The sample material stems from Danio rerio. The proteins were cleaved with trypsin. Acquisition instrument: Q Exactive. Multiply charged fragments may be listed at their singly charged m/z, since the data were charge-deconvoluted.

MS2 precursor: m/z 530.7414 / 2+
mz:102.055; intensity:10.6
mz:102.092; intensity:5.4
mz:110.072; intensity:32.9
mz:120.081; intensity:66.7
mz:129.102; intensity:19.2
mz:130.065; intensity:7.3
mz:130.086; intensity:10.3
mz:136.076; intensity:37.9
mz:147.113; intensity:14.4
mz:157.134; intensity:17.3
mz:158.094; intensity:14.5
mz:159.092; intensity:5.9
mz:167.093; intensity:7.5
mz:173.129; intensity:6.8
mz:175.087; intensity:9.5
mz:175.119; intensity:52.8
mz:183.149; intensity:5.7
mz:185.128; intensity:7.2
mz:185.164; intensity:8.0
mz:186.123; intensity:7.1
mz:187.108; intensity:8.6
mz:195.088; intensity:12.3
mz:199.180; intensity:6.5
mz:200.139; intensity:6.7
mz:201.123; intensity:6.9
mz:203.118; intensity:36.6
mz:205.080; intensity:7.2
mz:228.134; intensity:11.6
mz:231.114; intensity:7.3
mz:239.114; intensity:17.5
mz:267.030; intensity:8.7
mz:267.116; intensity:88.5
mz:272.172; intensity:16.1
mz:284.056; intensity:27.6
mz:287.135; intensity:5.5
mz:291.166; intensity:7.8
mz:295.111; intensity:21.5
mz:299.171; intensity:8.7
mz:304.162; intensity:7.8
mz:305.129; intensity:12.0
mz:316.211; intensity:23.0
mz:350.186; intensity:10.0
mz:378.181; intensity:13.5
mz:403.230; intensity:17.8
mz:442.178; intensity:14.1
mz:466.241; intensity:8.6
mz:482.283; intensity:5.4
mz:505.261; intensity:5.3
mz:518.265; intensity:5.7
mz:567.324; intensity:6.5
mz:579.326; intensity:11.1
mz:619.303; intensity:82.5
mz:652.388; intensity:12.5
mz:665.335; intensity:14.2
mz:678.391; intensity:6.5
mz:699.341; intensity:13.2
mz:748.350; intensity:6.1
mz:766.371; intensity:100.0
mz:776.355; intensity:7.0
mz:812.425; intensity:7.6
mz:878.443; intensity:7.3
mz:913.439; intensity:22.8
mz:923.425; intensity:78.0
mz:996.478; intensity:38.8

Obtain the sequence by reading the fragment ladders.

The precursor ion at m/z 530.7414 carries charge 2+, so its neutral mass is 1059.468 Da.

y ions, from the C-terminus, starting at water plus a proton (19.018):
y1 175.119: +156.101 = R
y2 304.162: +129.043 = E
y3 403.230: +99.068 = V
y5 619.303: +216.073 = a mass that would fit D + T, or E + S
y6 766.371: +147.068 = F
y7 913.439: +147.068 = F
Remainder from the last y ion to MH+: 147.04 = M(+15.99)

b series read N-terminus first; origin at a proton (1.007):
b2 295.111: +294.104 = a mass that would fit F + M(+15.99), or M + Y
b3 442.178: +147.067 = F

From these steps alone: M(ox)FF[216.073]VER.

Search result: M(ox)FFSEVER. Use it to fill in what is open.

The gap of 216.073 is SE, calculated 216.075.
Peptide mass: 1059.470 Da (calculated).

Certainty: 0.99
Fragment annotation:
- y6, 766.371
- a2, 267.116
- y5, 619.303
- Imm-F, 120.081
- y1, 175.119
- y7, 913.439
- b2, 295.111
- y3, 403.230
- y1-NH3, 158.094
- b3, 442.178
- b3-CH4SO, 378.181
- Imm-E, 102.055
- y2, 304.162
- b2-CH4SO, 231.114
- y2-NH3, 287.135